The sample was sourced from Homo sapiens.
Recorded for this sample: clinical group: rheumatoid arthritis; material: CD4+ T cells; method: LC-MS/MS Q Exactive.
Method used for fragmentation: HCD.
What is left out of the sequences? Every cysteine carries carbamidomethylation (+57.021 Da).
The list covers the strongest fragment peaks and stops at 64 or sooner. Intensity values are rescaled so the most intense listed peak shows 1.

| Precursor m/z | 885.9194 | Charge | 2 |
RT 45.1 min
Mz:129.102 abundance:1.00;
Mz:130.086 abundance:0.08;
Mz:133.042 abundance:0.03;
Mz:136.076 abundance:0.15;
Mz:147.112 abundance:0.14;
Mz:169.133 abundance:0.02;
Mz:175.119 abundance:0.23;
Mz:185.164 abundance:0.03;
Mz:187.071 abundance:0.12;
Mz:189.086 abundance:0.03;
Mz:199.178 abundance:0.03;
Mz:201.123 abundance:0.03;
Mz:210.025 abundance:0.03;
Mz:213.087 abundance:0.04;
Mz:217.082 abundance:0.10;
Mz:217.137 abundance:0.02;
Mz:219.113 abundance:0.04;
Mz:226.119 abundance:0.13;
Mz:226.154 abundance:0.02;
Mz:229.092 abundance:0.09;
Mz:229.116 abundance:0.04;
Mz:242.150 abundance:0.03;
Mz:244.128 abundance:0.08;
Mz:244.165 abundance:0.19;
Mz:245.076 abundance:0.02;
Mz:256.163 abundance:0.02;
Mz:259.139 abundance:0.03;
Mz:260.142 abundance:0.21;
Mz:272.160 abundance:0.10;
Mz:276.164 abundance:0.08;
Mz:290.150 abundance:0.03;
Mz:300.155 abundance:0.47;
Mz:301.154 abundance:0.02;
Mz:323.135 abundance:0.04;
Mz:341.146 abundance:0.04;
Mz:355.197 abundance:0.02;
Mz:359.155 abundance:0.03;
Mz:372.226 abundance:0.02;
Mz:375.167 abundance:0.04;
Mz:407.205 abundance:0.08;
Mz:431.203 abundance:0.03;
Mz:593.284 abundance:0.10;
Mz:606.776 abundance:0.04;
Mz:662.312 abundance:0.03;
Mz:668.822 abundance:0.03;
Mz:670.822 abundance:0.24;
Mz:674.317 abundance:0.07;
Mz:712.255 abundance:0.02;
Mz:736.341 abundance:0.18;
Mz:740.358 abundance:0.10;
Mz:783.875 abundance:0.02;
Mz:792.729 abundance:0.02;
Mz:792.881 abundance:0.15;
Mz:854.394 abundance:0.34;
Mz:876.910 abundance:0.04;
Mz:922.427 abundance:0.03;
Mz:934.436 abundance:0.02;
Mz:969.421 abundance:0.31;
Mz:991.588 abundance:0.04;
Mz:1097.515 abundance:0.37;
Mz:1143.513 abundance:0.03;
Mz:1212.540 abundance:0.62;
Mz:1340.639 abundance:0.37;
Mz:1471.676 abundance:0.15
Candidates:
#1 ADIMKDKDNFWMTR: 99%
Theoretical neutral mass: 1769.8229 Da; Error: +0.8 ppm; Matched intensity: 64%; Bonds covered: 12 of 13; Species: Homo sapiens; Measured neutral mass: 1769.824 Da; Order not shown by the fragments: A1-D2
Peaks accounted for:
1212.540,y9
300.155,b3
1097.515,y8
1340.639,y10
854.394,y6
969.421,y7
670.822,y10^2+
175.119,y1
260.142,internal-MK
736.341,y11^2+
792.881,y12^2+
1471.676,y11
187.071,b2
593.284,y4
272.160,a3
740.358,y5
276.164,y2
244.128,internal-KD
407.205,y3
674.317,b6
375.167,internal-MKD
229.116,internal-DI
876.910,p-H2O^2+
606.776,y9^2+
201.123,internal-DI-CO
259.139,y2-NH3
662.312,y10-NH3^2+
359.155,internal-DKD
372.226,internal-KDK
783.875,y12-H2O^2+